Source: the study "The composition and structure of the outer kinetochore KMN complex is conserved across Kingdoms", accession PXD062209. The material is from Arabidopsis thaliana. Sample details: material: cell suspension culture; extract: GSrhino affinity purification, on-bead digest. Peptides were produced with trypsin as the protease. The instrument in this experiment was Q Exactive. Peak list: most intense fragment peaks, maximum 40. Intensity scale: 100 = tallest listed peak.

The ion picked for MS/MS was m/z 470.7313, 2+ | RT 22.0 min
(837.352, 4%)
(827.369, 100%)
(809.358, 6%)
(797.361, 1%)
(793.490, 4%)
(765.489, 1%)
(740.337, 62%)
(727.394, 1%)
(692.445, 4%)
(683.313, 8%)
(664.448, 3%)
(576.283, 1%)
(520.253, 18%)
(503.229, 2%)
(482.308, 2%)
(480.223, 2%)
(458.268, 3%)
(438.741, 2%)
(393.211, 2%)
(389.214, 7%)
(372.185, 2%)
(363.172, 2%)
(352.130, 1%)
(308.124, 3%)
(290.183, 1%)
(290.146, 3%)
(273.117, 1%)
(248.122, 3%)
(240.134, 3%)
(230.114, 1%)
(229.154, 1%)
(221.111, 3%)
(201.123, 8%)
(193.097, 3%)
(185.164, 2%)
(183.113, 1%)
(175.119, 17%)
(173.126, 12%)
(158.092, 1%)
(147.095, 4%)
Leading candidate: ISGYMVDR
Certainty: 99%
Mods: none; Formula: C40H65N11O13S; Calculated mass: 939.4484 Da; Share of listed intensity explained: 83%; Order not fixed by the main ion series: none
Fragment annotation: 158.092 = y1-17 | 173.126 = a2 | 175.119 = y1 | 183.113 = b2-18 | 201.123 = b2 | 240.134 = b3-18 | 273.117 = y2-17 | 290.146 = y2 | 308.124 = internal-SGY | 352.130 = internal-GYM | 372.185 = y3-17 | 389.214 = y3 | 503.229 = y4-17 | 520.253 = y4 | 683.313 = y5 | 740.337 = y6 | 809.358 = y7-18 | 827.369 = y7